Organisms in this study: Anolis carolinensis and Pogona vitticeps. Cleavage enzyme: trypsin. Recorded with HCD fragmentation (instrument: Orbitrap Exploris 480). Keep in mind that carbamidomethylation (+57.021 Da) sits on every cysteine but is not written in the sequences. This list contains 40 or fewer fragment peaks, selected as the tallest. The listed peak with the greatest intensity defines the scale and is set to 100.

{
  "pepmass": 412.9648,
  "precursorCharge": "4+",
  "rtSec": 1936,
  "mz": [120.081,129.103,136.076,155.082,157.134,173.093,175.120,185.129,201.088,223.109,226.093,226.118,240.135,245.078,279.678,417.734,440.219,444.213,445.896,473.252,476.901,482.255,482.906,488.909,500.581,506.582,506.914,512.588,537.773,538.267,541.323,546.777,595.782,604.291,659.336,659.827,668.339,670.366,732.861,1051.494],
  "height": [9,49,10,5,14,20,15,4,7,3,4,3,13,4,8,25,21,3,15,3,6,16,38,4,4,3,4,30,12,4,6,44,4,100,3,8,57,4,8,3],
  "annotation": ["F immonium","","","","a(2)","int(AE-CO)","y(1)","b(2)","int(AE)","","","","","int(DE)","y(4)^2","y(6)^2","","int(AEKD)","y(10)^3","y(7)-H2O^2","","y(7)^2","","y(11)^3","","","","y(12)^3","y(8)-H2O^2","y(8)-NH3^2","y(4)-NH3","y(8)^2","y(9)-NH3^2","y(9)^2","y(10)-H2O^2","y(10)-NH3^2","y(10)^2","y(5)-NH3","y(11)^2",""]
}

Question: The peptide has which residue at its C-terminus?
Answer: Arginine [R].

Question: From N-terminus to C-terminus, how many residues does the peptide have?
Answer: It contains 13 residues.

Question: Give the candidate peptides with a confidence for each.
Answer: LAEKDEEFENLRR, probability 99%